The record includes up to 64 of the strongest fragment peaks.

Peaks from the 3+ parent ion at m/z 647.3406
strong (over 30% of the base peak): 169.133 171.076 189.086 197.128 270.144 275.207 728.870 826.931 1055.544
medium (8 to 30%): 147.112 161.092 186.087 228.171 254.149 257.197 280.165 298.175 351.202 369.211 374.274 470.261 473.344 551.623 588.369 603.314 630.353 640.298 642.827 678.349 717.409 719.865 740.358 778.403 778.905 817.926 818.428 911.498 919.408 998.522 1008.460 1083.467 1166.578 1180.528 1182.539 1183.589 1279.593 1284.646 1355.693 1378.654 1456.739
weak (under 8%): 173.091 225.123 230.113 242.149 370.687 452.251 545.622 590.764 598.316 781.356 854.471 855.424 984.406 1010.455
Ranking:
- TSVPVTATQGSGHEDVVKK	high
Modified residues: none | Monoisotopic mass: 1939.0011 Da | From protein: Uncharacterized protein YHR097C (YHR097C, P38809) | Measured neutral mass: 1939.000 Da | Residues the ladder does not order: T1-S2, T8-Q9
Peak labels: y1 = 147.112; a2 = 161.092; internal VP-CO = 169.133; b2-H2O = 171.076; internal TA = 173.091; internal QG = 186.087; b2 = 189.086; internal VP = 197.128; internal VK = 228.171; internal TQ = 230.113; y2-H2O = 257.197; b3-H2O = 270.144; y2 = 275.207; internal PVT-H2O = 280.165; internal PVT = 298.175; internal PVTA = 369.211; y3 = 374.274; internal PVTAT = 470.261; y4 = 473.344; y16³⁺ = 551.623; y5 = 588.369; internal PVTATQ = 598.316; y12²⁺ = 642.827; y13²⁺ = 678.349; y6 = 717.409; y14-H2O²⁺ = 719.865; y14²⁺ = 728.870; y15²⁺ = 778.403; y15²⁺ iso1 = 778.905; y16-H2O²⁺ = 817.926; y16-H2O²⁺ iso1 = 818.428; y16²⁺ = 826.931; y7 = 854.471; y8 = 911.498; y9 = 998.522; y10 = 1055.544; y11-NH3 = 1166.578; y12 = 1284.646; y13 = 1355.693; y14 = 1456.739

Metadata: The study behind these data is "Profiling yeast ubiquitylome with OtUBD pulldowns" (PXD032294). The sample originates from Saccharomyces cerevisiae. Conditions of this sample: material: whole cell lysate, affinity pulldown eluate; medium: YPD; time: mid-exponential phase. Proteins were digested with trypsin. The instrument in this experiment was Q Exactive.